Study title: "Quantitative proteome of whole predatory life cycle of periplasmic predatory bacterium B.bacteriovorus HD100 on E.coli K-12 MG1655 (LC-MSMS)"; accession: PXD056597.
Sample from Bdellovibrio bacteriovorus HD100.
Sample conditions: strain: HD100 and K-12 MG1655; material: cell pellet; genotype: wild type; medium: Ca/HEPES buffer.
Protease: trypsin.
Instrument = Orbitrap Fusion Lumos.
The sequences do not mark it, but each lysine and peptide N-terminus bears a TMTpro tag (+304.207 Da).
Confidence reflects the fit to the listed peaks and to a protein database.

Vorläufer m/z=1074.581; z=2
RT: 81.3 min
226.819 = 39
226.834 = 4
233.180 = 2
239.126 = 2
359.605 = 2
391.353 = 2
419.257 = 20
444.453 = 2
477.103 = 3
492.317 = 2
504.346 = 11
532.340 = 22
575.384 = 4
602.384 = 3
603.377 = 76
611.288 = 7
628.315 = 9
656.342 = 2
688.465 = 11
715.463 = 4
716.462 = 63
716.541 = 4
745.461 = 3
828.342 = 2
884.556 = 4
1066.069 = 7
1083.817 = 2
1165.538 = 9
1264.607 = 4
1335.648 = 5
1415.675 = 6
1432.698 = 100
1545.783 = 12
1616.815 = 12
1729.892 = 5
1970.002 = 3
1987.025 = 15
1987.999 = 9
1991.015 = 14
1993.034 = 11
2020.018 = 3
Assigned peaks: [(628.315, "y5"), (1165.538, "y10"), (1264.607, "y11"), (1335.648, "y12"), (1432.698, "y13"), (1545.783, "y14"), (1616.815, "y15"), (1729.892, "y16"), (419.257, "b1"), (532.340, "b2"), (603.377, "b3"), (716.462, "b4"), (884.556, "b6"), (611.288, "y5-NH3"), (1415.675, "y13-NH3"), (504.346, "a2"), (575.384, "a3"), (688.465, "a4"), (1066.069, "p-NH3^2+")]
Assignment: NLAIPAVSATFMPNNQR - 0.99
Intensity explained: 74% | From protein: NADH dehydrogenase I chain G (nuoG, Q6MIR8) | Species: Bdellovibrio bacteriovorus | Measured neutral mass: 2147.147 Da